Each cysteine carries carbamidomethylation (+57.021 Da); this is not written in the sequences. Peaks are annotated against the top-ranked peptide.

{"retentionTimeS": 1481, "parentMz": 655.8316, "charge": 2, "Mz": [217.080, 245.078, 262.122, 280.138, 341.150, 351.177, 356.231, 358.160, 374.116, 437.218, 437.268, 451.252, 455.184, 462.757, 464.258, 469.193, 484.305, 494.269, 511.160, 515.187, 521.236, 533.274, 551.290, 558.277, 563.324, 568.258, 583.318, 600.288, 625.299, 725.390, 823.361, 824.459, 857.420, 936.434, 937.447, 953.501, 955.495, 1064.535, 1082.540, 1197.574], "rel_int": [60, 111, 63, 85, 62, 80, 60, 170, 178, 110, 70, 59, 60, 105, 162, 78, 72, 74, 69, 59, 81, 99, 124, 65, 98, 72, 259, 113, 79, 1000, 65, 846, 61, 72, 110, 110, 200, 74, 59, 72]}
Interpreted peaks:
mz,ion
583.318,y_5
725.390,y_7 +AA
824.459,y_8 +V
953.501,y_9 +E
1082.540,y_10 +E
1197.574,y_11 +D
358.160,b_3 +LDE
936.434,b_9
494.269,y_4-H2O
1064.535,y_10-H2O
469.193,b_4-H2O
568.258,b_5-H2O
217.080,DE-CO internal
245.078,DE internal
280.138,AAH internal
351.177,AAAH internal
374.116,DEE internal
What it could be:
* LDEEVAAAHLDK [99%]
Molecular formula: C56H91N15O21
Theoretical neutral mass: 1309.6514 Da
Precursor mass error: -2.1 ppm
Share of listed intensity explained: 62%
Observed mass: 1309.649 Da
Order not fixed by the main ion series: A8-H9, L10-K12

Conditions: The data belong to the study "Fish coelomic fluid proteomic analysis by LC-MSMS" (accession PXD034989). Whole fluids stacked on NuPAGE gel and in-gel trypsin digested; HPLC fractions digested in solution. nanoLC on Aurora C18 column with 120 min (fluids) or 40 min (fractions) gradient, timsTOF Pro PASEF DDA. The digesting enzyme was trypsin. Measurements were performed with timsTOF Pro as the instrument.